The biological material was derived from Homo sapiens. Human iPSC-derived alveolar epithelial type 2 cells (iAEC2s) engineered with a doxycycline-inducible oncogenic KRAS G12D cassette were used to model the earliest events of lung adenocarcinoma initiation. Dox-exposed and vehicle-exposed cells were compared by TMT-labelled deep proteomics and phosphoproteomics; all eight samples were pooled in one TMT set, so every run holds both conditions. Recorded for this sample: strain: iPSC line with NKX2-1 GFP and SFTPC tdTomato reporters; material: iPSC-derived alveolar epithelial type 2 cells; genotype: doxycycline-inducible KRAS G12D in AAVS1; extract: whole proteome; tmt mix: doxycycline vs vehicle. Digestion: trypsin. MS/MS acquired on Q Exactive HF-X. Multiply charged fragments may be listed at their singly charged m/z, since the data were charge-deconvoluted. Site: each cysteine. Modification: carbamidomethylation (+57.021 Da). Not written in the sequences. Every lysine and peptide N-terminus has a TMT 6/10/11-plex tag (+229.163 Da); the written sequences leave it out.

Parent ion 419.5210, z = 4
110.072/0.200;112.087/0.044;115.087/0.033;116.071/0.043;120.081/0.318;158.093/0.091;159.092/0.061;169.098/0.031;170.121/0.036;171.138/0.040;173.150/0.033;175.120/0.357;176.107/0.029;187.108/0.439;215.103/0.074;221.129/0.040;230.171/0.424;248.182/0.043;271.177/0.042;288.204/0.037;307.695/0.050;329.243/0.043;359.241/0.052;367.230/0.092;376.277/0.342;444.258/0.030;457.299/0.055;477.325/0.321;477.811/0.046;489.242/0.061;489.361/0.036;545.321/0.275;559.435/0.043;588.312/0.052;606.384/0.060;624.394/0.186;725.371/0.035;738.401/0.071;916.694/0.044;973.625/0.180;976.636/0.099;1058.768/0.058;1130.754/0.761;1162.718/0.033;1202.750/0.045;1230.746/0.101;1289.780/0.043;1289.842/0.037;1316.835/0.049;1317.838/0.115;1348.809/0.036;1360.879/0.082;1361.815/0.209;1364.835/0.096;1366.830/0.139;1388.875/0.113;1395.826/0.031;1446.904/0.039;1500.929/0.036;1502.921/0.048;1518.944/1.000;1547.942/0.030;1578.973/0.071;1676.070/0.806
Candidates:
1. KKADWALR [0.99]
Formula: C69[13C]12H134N17[15N]3O17
Monoisotopic mass: 1674.0549 Da
Matched intensity: 27%
Cleavages seen: 4 of 7
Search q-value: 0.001
Fragment annotation:
y1	175.120
y2	288.204
y3	359.241
y4	545.321
b4	1130.754
b5	1316.835
y1-17	158.093
y2-17	271.177
a1	559.435
a2	916.694
immonium R-17	112.087
immonium W	159.092
cleaved tag	230.171